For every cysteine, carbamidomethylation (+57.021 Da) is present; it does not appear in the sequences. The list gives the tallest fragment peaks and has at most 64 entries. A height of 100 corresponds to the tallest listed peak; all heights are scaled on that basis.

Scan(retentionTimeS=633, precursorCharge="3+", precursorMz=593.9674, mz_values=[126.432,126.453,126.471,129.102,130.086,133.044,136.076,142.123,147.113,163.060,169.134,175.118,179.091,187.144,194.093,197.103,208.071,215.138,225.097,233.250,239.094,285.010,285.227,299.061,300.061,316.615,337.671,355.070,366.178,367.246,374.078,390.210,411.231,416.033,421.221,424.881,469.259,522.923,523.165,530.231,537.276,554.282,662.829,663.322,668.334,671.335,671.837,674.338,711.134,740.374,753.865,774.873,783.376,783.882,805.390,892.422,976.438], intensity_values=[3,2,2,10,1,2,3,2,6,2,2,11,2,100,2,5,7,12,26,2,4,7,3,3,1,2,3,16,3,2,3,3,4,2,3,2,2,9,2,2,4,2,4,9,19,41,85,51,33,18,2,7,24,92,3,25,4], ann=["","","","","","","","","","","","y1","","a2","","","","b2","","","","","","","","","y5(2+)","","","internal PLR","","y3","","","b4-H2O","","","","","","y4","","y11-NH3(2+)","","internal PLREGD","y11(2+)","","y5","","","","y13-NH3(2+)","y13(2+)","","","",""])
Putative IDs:
- TISHPLREGDHFSQR (0.90)
Formula: C76H118N26O24; Calculated monoisotopic mass: 1778.8812 Da; Bond coverage: 6 of 14; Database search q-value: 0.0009; From protein: PH domain-containing protein (SMACR_06313, A0A8S9A2Y7); Protein's organism: Sordaria macrospora

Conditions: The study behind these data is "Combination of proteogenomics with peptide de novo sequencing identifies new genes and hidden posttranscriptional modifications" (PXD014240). The origin of the sample is Sordaria macrospora. Sample details: strain: R19027 (wild type); genotype: wild type; genome: PRJNA391581; material: mycelium; time: 7 days; medium: BMM liquid medium; method: trypsin digestion, pH 8. Enzyme used for proteolysis: trypsin.